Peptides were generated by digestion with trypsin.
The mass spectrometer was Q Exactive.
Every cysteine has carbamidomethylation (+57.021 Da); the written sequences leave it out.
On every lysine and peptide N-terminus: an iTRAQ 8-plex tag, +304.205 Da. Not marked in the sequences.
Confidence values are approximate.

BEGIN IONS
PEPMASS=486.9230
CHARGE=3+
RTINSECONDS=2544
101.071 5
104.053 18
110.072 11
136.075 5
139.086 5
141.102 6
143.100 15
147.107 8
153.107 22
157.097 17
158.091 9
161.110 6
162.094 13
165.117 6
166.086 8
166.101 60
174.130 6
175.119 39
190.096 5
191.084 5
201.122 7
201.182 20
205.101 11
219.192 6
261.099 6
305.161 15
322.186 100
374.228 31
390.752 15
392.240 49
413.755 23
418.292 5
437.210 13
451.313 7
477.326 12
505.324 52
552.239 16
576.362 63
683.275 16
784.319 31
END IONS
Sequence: SLAVTMDDFR (almost certain, 99%)
Elemental formula: C56[13C]7H103N16[15N]O20S | Precursor mass error: -1.3 ppm | Backbone bonds with an ion: 9 of 9 | Precursor neutral mass: 1457.747 Da | Order taken from the database: none
Fragment matches:
M immonium 104.05
y1-NH3 158.09
y1 175.12
internal-VT 201.12
y2-NH3 305.16
y2 322.19
b1 392.24
y3 437.21
a2 477.33
b2 505.32
y4 552.24
b3 576.36
y5 683.28
y6 784.32